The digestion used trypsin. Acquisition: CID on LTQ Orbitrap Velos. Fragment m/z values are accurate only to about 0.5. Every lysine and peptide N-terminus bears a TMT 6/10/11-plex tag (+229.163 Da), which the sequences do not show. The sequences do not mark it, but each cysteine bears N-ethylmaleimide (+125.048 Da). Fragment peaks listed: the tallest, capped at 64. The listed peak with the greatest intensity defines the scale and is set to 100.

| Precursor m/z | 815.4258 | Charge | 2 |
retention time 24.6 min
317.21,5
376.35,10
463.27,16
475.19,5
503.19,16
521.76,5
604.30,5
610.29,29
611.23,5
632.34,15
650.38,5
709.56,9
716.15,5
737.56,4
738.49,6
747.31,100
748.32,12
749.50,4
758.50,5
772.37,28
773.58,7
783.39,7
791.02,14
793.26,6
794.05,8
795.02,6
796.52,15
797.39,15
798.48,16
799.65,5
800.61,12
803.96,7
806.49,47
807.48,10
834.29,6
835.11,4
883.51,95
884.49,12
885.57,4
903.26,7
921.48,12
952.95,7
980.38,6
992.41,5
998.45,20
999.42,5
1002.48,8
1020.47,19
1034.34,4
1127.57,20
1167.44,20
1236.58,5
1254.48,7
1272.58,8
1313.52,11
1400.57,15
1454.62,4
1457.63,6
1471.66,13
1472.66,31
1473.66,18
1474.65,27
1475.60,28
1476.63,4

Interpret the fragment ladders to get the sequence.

The precursor sits at m/z 815.4258 with charge 2+, so the neutral mass is 1628.837 Da.

y fragments, read from the C-terminus, starting with one water and one proton (19.018):
y1 376.35: +357.33 = K(+229.16)
y2 463.27: +86.92 = S
y3 610.29: +147.02 = F
y4 709.56: +99.27 = V
y5 796.52: +86.96 = S
y6 883.51: +86.99 = S
y7 998.45: +114.94 = D
y8 1127.57: +129.12 = E
y? 1313.52: +185.95 = tentatively W, or A + D, or E + G, or S + V, order unknown
From: last y ion; to: whole peptide (MH+); difference: 316.32 = S with the terminal +229.16

The b series is read from the N-terminus and starts from a proton (1.007):
b1 317.21: +316.20 = S with the terminal +229.16
b? 503.19: +185.98 = tentatively W, or A + D, or E + G, or S + V, order unknown
b? 632.34: +129.15 = E
b? 747.31: +114.97 = D
b? 834.29: +86.98 = S
b? 921.48: +87.19 = S
b? 1020.47: +98.99 = V
b? 1167.44: +146.97 = F
b? 1254.48: +87.04 = S
Between the last b ion and the whole peptide (MH+ - H2O): 357.35 = K(+229.16)

These singly charged ions give only part of the sequence: S(185.98 Da)EDSSVFSK.

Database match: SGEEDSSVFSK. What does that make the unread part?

The gap of 185.98 is GE, calculated 186.064.
Whole peptide: calculated 1628.830 Da, measured 1628.837.

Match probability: 0.99
Fragment annotation: 747.31 (b5+), 883.51 (y6+), 806.49 (prec-H2O++), 610.29 (y3+), 1167.44 (b9+), 998.45 (y7+), 1127.57 (y8+), 1020.47 (b8+), 463.27 (y2+), 503.19 (b3+), 632.34 (b4+), 796.52 (y5+), 748.32 (b5+ iso1), 921.48 (b7+), 884.49 (y6+ iso1), 1313.52 (y10+), 376.35 (y1+), 709.56 (y4+), 1002.48 (b8-H2O+), 903.26 (b7-H2O+), 1254.48 (b10+), 980.38 (y7-H2O+), 834.29 (b6+), 317.21 (b1+), 604.30 (a4+), 611.23 (y3+ iso1), 992.41 (a8+), 475.19 (a3+), 999.42 (y7+ iso1), 1236.58 (b10-H2O+)